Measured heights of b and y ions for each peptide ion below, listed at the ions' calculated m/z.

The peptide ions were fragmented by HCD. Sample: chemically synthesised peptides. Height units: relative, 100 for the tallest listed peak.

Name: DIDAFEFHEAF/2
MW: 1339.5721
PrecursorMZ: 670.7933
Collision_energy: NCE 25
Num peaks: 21
166.086 32 y1
229.118 57 b2
237.123 3 y2
344.145 67 b3
415.182 33 b4
463.706 4 y7++
499.224 1 y8++
503.225 21 y4
552.735 3 b9++
562.251 8 b5
613.280 1 y10++
650.293 27 y5
691.293 6 b6
779.336 35 y6
838.362 2 b7
926.404 56 y7
975.421 3 b8
997.441 29 y8
1104.463 7 b9
1112.468 100 y9
1175.500 17 b10

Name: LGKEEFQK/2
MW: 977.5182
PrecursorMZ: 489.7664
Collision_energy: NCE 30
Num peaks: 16
147.113 60 y1
171.113 15 b2
275.171 10 y2
299.208 10 b3
404.714 42 y6++
416.714 5 b7++
422.240 15 y3
428.250 11 b4
433.224 100 y7++
551.282 19 y4
557.293 7 b5
680.325 62 y5
704.361 13 b6
808.420 18 y6
832.420 15 b7
865.441 61 y7

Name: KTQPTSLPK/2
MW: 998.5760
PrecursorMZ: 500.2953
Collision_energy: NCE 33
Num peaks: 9
147.113 77 y1
230.150 9 b2
244.166 100 y2
358.208 10 b3
444.282 9 y4
642.382 79 y6
756.425 44 b7
770.441 18 y7
871.488 36 y8

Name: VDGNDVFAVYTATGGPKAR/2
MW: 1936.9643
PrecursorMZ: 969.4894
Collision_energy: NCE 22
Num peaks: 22
175.119 8 y1
501.194 15 b5
528.325 7 y5
585.347 14 y6
600.262 16 b6
669.862 11 y13++
686.394 21 y7
719.396 20 y14++
747.331 8 b7
757.432 22 y8
818.368 23 b8
858.479 39 y9
862.442 84 y17++
917.436 23 b9
919.955 8 y18++
1021.543 100 y10
1080.500 8 b10
1120.611 42 y11
1191.648 46 y12
1338.716 68 y13
1467.675 7 b15
1763.860 6 b18

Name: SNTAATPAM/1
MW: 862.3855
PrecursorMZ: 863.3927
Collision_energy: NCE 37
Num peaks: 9
150.058 11 y1
202.082 63 b2
221.095 36 y2
303.130 69 b3
318.148 100 y3
374.167 20 b4
419.196 21 y4
445.204 8 b5
546.252 3 b6

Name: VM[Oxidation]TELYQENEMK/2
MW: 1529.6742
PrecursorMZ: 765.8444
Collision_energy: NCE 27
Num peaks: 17
147.113 7 y1
247.111 49 b2
278.153 9 y2
348.159 13 b3
407.196 4 y3
477.201 13 b4
521.239 8 y4
590.285 6 b5
650.281 15 y5
716.310 14 y11++
753.349 2 b6
778.340 23 y6
941.403 56 y7
1054.487 40 y8
1183.530 23 y9
1284.578 100 y10
1431.613 2 y11

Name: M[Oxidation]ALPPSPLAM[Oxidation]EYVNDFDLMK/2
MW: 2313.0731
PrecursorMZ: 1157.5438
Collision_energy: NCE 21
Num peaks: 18
219.080 3 b2
332.164 10 b3
429.217 1 b4
613.301 1 b6
882.403 1 y7
894.475 1 b9
943.439 1 y16++
981.471 1 y8
991.966 100 y17++
1048.508 7 y18++
1144.534 1 y9
1273.577 1 y10
1420.612 1 y11
1432.685 1 b13
1491.649 1 y12
1701.786 3 y14
1885.871 2 y16
1982.924 12 y17

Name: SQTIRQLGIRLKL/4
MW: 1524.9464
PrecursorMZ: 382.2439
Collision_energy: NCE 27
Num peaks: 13
132.102 25 y1
187.144 8 y3++
216.098 17 b2
260.197 3 y2
373.281 4 y3
403.943 12 y10+++
437.626 100 y11+++
499.293 7 b9++
529.382 4 y4
548.869 12 y9++
605.411 9 y10++
655.935 8 y11++
699.488 17 y6

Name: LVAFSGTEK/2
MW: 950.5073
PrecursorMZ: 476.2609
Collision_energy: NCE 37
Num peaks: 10
147.113 30 y1
213.160 46 b2
276.155 14 y2
284.197 7 b3
377.203 20 y3
434.225 23 y4
521.257 56 y5
668.325 33 y6
739.362 100 y7
838.430 16 y8

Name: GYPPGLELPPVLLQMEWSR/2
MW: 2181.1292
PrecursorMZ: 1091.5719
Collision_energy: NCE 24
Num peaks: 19
221.092 1 b2
318.145 1 b3
448.230 1 y3
585.303 2 b6
678.361 1 y11++
714.346 2 b7
799.424 1 y13++
827.430 12 b8
924.483 1 b9
933.003 1 y16++
949.456 1 y7
981.529 100 y17++
1062.540 1 y8
1120.604 1 b11
1258.661 1 y10
1355.714 14 y11
1468.798 2 y12
1597.841 1 y13
1864.999 1 y16

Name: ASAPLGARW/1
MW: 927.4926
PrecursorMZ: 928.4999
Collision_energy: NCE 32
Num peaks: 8
327.166 24 b4
361.198 13 y2
489.257 10 y4
497.272 22 b6
568.309 14 b7
699.394 36 y6
724.410 100 b8
770.431 12 y7

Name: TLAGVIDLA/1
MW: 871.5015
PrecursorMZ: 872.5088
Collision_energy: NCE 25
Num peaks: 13
203.139 6 y2
215.139 7 b2
286.176 7 b3
318.166 3 y3
343.198 25 b4
431.250 12 y4
442.266 98 b5
530.318 3 y5
555.350 41 b6
587.340 5 y6
658.377 20 y7
670.377 100 b7
783.461 53 b8

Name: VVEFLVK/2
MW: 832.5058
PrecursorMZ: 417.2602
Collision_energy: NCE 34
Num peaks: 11
147.113 61 y1
199.144 49 b2
246.181 100 y2
328.187 8 b3
359.265 44 y3
367.726 1 y6++
475.255 5 b4
506.334 49 y4
588.339 4 b5
635.376 98 y5
734.445 58 y6